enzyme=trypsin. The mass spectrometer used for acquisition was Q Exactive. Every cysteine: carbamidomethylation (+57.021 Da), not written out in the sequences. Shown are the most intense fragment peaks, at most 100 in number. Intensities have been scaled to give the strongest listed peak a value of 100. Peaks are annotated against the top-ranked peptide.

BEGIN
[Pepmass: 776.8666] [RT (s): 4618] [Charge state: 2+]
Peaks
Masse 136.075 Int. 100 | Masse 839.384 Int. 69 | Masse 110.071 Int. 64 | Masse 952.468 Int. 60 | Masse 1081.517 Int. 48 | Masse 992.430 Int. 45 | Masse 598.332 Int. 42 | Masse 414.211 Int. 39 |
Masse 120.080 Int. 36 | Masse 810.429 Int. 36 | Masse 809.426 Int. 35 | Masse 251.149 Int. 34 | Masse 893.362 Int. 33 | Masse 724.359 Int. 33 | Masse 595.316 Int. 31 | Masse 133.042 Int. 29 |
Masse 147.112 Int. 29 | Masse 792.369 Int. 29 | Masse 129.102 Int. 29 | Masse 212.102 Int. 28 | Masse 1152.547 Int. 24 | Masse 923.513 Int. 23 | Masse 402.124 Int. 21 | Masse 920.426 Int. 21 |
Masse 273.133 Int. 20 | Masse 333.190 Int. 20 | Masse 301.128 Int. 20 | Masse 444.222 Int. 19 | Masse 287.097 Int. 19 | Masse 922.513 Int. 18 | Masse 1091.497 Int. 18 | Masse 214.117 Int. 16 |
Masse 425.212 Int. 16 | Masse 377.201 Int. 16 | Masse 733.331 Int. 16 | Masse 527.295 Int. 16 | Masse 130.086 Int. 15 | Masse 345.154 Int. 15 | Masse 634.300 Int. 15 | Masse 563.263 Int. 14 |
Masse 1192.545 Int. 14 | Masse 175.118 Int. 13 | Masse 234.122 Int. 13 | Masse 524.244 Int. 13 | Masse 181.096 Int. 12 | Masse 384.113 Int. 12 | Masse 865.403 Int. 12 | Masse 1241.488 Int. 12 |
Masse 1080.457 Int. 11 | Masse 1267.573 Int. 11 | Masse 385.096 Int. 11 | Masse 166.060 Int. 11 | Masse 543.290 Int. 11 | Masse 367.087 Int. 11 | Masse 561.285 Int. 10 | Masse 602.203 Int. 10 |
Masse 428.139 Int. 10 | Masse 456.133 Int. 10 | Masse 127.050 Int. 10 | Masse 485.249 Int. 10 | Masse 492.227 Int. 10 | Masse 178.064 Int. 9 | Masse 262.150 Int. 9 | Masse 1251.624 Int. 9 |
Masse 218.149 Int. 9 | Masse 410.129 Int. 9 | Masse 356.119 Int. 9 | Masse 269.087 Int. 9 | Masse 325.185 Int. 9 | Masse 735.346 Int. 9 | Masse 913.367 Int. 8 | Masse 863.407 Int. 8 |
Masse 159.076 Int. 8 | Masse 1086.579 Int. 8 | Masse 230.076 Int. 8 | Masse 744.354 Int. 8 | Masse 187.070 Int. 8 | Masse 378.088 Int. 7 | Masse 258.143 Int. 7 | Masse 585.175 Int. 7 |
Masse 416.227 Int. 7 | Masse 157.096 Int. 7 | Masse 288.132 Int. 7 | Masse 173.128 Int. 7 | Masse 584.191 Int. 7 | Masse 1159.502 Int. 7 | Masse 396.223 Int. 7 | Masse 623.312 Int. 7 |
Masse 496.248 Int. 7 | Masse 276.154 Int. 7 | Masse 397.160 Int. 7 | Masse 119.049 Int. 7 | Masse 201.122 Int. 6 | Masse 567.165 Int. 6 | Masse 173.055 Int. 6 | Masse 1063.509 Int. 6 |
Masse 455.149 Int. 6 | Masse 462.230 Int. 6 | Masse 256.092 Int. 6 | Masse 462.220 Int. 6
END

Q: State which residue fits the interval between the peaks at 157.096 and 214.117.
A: Observed 57.021, residue mass 57.021, matched to glycine (G).

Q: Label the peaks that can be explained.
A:
120.080  immonium F
129.102  a2
130.086  y1-NH3
133.042  immonium C(cam)
147.112  y1
157.096  b2
201.122  y2-NH3
214.117  b3
218.149  y2
444.222  b5-H2O
462.220  y4
462.230  b5
543.290  b6-H2O
561.285  y5
733.331  y7
893.362  y8
992.430  y9
1192.545  y11

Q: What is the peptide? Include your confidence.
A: VGGFTVVCGDVDEAK (very high, 99%)
Likely also present: IHYIAPNIYCCGAGTAADTEK, 3+, precursor 775.69. Ions: b2 251.149, y2 276.154, y3 377.201, b3 414.211, y4 492.227, b4 527.295, y5 563.263, b5 598.332, y6 634.300, y7 735.346, y8 792.369, b7 809.426, y9 863.407, y10 920.426, b8 922.513, y11 1080.457